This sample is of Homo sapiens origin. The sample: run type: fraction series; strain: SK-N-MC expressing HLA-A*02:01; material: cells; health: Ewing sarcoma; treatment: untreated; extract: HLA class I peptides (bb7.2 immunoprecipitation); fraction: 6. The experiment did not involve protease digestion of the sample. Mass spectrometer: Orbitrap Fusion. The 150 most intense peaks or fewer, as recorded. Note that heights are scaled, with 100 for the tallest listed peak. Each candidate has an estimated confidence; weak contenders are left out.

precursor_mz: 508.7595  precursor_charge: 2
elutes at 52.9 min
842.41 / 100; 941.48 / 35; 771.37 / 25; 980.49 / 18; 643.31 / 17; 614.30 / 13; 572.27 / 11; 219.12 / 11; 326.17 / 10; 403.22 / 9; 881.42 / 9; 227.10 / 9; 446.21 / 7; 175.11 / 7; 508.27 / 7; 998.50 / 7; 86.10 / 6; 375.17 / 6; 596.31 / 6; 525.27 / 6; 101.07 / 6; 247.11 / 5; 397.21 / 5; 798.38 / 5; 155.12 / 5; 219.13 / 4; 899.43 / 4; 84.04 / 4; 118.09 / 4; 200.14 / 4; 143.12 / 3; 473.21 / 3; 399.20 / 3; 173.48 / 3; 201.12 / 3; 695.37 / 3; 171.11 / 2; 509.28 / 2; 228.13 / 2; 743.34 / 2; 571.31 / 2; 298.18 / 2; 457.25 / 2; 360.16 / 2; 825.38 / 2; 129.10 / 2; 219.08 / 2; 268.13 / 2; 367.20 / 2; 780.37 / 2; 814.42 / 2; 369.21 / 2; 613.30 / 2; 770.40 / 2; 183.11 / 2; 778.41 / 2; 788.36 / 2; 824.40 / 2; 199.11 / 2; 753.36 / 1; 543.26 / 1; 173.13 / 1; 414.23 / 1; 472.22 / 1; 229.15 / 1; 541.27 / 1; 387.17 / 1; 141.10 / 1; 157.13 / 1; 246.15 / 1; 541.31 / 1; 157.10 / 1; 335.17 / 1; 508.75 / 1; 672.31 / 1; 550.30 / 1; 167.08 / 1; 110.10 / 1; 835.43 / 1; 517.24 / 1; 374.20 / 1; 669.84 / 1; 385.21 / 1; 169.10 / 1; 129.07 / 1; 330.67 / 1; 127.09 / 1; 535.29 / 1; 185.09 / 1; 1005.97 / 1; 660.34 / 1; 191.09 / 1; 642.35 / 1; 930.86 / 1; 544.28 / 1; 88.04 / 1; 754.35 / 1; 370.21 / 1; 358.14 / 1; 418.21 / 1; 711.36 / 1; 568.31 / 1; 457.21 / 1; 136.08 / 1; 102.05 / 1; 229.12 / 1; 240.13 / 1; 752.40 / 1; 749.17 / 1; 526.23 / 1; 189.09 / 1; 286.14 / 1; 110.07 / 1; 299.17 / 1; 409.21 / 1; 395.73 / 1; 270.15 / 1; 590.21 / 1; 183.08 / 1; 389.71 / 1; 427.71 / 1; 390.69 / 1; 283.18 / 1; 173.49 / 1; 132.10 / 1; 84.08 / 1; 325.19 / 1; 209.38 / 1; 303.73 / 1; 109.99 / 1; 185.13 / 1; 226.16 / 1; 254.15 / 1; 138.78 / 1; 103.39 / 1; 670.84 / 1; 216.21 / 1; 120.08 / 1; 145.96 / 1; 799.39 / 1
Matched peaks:
- y1 +V, 118.09
- y2 +T, 219.13
- y4 +PS, 403.22
- y6 +PA, 571.31
- y7 +A, 642.35
- b2 +NL, 228.13
- b3 +M[Oxidation], 375.17
- b4 +A, 446.21
- b5 +P, 543.26
- b6 +A, 614.30
- b7 +P, 711.36
- b8 +S, 798.38
- b9 +T, 899.43
- y2-H2O, 201.12
- y4-H2O, 385.21
- y8-H2O, 771.37
- b3-NH3, 358.14
- b5-NH3, 526.23
- b6-CH4SO, 550.30
- b8-H2O, 780.37
- b9-CH4SO, 835.43
- b9-H2O, 881.42
- a2, 200.14
- a4, 418.21
- parent++, 508.75
- internal-APA, 240.13
- internal-PST-H2O, 268.13
- internal-PST, 286.14
- internal-M[Oxidation]APA, 387.17
- immonium L/I, 86.10
- b8 M+1, 799.39
First choice: NLM[Oxidation]APAPSTV
Probability correct: 98%
Modified residues: oxidation on M3; Molecular formula: C43H73N11O15S; Error: +3.6 ppm; Backbone bonds with an ion: 8 of 9; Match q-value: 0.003; Species: Homo sapiens
Likely also present: M[Oxidation]VPEVAQAVG, 2+, precursor 508.76. Ions: y2 175.11, y3 246.15, b2 247.11, y4 374.20, b4 473.21, b5 572.27, b6 643.31, y8 770.40, b8 842.41, b9 941.48